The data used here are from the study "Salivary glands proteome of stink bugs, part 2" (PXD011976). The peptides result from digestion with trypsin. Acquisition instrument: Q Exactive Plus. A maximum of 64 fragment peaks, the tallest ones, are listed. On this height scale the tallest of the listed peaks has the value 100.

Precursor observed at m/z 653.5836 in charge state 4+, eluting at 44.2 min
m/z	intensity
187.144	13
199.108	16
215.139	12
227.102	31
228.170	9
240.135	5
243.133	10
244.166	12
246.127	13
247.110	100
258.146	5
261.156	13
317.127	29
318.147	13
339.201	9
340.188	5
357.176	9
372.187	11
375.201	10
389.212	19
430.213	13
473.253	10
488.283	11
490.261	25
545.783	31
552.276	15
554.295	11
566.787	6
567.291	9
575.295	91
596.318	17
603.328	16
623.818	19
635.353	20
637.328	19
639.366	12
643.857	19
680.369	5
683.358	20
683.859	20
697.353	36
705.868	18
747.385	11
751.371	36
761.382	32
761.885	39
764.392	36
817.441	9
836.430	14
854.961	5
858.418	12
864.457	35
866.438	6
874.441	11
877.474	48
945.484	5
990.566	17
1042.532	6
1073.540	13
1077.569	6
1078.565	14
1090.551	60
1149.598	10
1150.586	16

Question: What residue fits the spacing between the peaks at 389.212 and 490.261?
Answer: The residue matching the gap of 101.049 is threonine (T), residue mass 101.048.

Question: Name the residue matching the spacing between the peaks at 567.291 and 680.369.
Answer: Between the peaks lies a gap of 113.078, matching leucine or isoleucine (L/I), for which the residue mass is 113.084.

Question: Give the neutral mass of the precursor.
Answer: It is 2610.305 Da, since (m/z − 1.00728) × 4 gives that value.

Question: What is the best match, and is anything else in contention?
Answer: KQFYLHQFGPFQPELNFTNQK
ID confidence: firm

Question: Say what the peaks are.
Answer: 389.212 y3 +NQK, 490.261 y4 +T, 637.328 y5 +F, 751.371 y6 +N, 864.457 y7 +L, 1090.551 y9 +PE, 545.783 y9++, 567.291 b4, 680.369 b5 +L, 817.441 b6 +H, 945.484 b7 +Q, 473.253 b7++, 1149.598 b9 +FG, 575.295 b9++, 623.818 b10++ +P, 697.353 b11++ +F, 761.382 b12++ +Q, 874.441 b14++ +PE, 258.146 y2-NH3, 372.187 y3-NH3, 1073.540 y9-NH3, 240.135 b2-NH3, 566.787 b9-NH3++, 199.108 internal-PE-CO, 215.139 internal-EL-CO, 227.102 internal-PE, 243.133 internal-EL, 340.188 internal-PEL, 357.176 internal-ELN, 375.201 internal-LNF, 552.276 internal-QFYL, 761.885 b12++ isotope

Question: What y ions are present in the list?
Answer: y3, y4, y5, y6, y7 and y9.

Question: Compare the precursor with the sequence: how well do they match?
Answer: That is an error of +1.3 ppm, since the calculated m/z is 653.5828.

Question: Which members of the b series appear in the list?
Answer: b4, b5, b6, b7, b9, b10, b11, b12 and b14.